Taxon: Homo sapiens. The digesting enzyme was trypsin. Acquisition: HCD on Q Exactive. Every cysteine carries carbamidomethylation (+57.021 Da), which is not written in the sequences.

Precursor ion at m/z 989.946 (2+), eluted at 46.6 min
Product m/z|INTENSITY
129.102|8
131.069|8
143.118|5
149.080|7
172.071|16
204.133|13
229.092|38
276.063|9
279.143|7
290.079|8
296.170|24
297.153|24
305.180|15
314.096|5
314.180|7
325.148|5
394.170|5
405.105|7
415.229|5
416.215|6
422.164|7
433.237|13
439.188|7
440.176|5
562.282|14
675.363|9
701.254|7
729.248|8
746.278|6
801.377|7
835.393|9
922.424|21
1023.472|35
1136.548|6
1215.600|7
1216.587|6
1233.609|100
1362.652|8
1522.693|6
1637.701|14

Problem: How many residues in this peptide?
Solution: 18 amino acid residues.

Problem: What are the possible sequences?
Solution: {"GNGIDCEPITSCLEQTGK": "firm"}

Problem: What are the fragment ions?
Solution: 129.102 y_1-H2O | 172.071 b_2 | 204.133 y_2 | 229.092 b_3 | 276.063 internal DC | 290.079 internal CE | 305.180 y_3 | 325.148 b_4-NH3 | 405.105 internal DCE | 415.229 y_4-H2O | 416.215 y_4-NH3 | 433.237 y_4 | 439.188 b_5-H2O | 440.176 b_5-NH3 | 562.282 y_5 | 675.363 y_6 | 729.248 b_7-NH3 | 746.278 b_7 | 835.393 y_7 | 922.424 y_8 | 1023.472 y_9 | 1136.548 y_10 | 1215.600 y_11-H2O | 1216.587 y_11-NH3 | 1233.609 y_11 | 1362.652 y_12 | 1522.693 y_13 | 1637.701 y_14

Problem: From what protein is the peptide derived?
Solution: Stabilin-2 (STAB2, Q8WWQ8), residues 946 to 963.

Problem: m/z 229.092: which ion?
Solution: m/z 229.092, ion b_3, the first 3 residues (GNG), charge 1+.

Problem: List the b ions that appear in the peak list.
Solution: b2, b3 and b7.